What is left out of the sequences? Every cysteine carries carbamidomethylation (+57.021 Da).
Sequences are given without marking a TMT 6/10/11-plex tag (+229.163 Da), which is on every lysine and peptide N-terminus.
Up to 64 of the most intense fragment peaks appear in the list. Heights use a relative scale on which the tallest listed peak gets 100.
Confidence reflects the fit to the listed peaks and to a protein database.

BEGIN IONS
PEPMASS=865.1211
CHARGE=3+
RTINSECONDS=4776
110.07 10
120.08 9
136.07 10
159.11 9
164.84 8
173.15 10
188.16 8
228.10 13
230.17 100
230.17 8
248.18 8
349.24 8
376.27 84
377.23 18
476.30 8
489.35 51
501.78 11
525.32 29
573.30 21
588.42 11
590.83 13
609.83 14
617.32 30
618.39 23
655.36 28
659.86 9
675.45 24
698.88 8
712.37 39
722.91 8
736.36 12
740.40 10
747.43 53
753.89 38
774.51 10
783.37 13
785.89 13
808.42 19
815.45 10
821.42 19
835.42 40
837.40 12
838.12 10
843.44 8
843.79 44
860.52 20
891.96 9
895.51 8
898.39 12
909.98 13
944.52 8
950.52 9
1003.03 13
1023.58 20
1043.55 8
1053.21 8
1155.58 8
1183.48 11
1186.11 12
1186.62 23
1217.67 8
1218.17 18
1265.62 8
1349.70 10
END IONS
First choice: FVSKEMENM[+15.9949]YIEELK
Probability correct: 0.99
Monoisotopic mass: 2592.3788 Da
Explained intensity: 50%
Bonds covered: 12 of 14
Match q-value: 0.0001
Organism: Mus musculus
Order not shown by the fragments: S3-E5
Fragment matches: immonium F at 120.08; immonium Y at 136.07; cleaved tag at 230.17; a1 at 349.24; y1 at 376.27; b1 at 377.23; b2 at 476.30; y2 at 489.35; b5^2+ at 525.32; b6^2+ at 590.83; y3 at 618.39; b7^2+ at 655.36; b8^2+ at 712.37; y4 at 747.43; b9^2+ at 785.89; prec-CH4SO^3+ at 843.79; y5 at 860.52; y6 at 1023.58; y9-CH4SO at 1349.70

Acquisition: Species sampled: Mus musculus. The sample: run type: fraction series; material: striatum; mixed conditions: vehicle + L-dopa and sitagliptin + L-dopa; fraction: fraction 01. The proteins underwent trypsin digestion. MS2 spectra: HCD, acquired on Orbitrap Exploris 240.